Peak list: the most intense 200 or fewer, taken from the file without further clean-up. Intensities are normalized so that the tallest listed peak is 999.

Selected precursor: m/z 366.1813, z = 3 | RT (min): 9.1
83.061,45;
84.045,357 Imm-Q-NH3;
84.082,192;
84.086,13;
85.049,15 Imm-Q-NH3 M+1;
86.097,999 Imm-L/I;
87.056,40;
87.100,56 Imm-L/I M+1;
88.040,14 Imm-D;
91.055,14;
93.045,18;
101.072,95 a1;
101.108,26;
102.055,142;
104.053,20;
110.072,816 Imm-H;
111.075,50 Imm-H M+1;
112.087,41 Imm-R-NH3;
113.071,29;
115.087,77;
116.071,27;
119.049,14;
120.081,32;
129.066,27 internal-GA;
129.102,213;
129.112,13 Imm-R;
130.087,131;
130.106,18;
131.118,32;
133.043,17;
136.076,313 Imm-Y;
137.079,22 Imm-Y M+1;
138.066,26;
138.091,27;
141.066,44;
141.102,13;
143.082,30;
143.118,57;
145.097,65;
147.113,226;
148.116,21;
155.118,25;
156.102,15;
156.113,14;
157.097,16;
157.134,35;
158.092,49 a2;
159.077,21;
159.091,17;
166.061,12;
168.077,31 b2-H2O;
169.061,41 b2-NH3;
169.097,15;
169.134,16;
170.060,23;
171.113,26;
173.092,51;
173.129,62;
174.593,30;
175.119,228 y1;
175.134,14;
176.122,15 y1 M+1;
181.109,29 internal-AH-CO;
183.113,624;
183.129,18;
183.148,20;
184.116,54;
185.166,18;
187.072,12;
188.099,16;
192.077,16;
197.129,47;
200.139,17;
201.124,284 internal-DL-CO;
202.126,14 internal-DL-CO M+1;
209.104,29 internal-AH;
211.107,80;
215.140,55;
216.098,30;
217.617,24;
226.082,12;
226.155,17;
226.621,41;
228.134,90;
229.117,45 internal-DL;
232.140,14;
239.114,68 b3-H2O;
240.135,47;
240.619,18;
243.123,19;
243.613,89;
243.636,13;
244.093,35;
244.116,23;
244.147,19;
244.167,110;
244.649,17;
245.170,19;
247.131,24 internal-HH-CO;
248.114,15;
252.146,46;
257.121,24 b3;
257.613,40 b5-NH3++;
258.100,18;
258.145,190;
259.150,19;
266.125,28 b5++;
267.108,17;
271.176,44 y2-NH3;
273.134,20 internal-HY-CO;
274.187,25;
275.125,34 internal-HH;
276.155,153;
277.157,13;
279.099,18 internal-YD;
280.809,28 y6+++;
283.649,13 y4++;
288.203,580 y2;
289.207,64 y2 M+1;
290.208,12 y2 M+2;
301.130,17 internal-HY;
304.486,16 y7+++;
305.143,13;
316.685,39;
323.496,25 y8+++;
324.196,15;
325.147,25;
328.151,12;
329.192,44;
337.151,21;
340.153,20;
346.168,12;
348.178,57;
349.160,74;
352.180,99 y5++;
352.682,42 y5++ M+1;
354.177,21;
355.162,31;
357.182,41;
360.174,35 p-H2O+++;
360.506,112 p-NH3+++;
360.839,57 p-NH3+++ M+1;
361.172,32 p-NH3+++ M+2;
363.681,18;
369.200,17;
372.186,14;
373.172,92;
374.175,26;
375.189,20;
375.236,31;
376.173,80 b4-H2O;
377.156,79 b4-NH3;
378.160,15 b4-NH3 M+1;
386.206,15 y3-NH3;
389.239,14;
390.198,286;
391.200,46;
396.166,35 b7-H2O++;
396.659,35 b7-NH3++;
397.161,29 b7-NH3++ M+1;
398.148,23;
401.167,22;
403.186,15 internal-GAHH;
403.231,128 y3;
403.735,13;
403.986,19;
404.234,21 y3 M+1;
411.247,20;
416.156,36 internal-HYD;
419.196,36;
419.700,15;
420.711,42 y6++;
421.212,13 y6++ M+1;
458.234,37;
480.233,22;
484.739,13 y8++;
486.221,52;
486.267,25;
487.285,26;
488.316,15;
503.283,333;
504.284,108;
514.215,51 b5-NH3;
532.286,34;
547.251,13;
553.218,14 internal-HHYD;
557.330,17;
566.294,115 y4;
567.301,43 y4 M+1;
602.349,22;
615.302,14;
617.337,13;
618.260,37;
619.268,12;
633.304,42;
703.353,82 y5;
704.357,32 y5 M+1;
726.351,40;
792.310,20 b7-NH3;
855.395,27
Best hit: QGAHHYDLR
Estimated probability: 0.99
Modifications: none; Monoisotopic mass: 1095.5210 Da; Backbone bonds with an ion: 8 of 8; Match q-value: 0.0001; Residues whose order the peaks leave open: none

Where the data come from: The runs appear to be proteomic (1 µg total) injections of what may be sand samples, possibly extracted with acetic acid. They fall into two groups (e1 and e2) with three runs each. Digestion enzyme: trypsin. Spectra were acquired by HCD fragmentation.